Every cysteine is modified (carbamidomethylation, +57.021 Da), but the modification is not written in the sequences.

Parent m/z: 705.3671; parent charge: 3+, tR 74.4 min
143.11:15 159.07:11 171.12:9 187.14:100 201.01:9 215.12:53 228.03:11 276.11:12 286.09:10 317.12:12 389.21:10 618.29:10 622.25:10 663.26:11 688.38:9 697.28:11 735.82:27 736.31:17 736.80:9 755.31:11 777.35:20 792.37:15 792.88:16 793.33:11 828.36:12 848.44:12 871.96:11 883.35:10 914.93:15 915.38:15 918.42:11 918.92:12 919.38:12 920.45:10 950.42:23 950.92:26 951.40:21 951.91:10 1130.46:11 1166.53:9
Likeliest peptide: TLASSAIGGILDM(ox)IHNVEEK
Estimated probability: 99%
Theoretical neutral mass: 2113.0725 Da
Precursor mass error: +3.3 ppm
Matched intensity: 48%
Bonds covered: 10 of 19
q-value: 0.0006
Measured neutral mass: 2113.079 Da
Order not shown by the fragments: T1-L2, G8-I10, D12-I14, N16-E18, E19-K20
Assigned peaks: y2 = 276.11, y5 = 618.29, y6 = 755.31, y9 = 1130.46, y10^2 = 622.25, y13^2 = 735.82, y14^2 = 792.88, y15^2 = 828.36, y17^2 = 914.93, y18^2 = 950.92, b2 = 215.12, b3 = 286.09, a2 = 187.14

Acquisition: Sample conditions: organism: marine plankton community; material: filtered near-surface seawater particles. Protein cleavage by trypsin. Data were collected on Orbitrap Fusion. Fragment m/z values are accurate only to about 0.5.